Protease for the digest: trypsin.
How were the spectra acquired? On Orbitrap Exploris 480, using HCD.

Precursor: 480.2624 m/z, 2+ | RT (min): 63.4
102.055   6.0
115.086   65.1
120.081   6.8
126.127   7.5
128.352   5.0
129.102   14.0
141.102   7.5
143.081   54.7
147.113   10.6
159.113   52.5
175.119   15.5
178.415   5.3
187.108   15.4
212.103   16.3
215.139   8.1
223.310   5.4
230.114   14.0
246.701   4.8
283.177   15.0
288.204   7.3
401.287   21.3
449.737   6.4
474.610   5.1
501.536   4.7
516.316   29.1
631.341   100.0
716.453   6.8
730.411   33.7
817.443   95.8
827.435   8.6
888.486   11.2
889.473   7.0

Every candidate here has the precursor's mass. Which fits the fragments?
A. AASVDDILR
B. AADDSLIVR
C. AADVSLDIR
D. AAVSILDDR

Answer A: AASVDDILR. b and y ion matches: 10 for A, 4 for B, 6 for C and 5 for D.

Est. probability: 99%
Ion assignments: 175.119 -> y1, 288.204 -> y2, 401.287 -> y3, 516.316 -> y4, 631.341 -> y5, 730.411 -> y6, 817.443 -> y7, 888.486 -> y8, 143.081 -> b2, 230.114 -> b3, 212.103 -> b3-18, 115.086 -> a2, 159.113 -> int SV-28, 187.108 -> int SV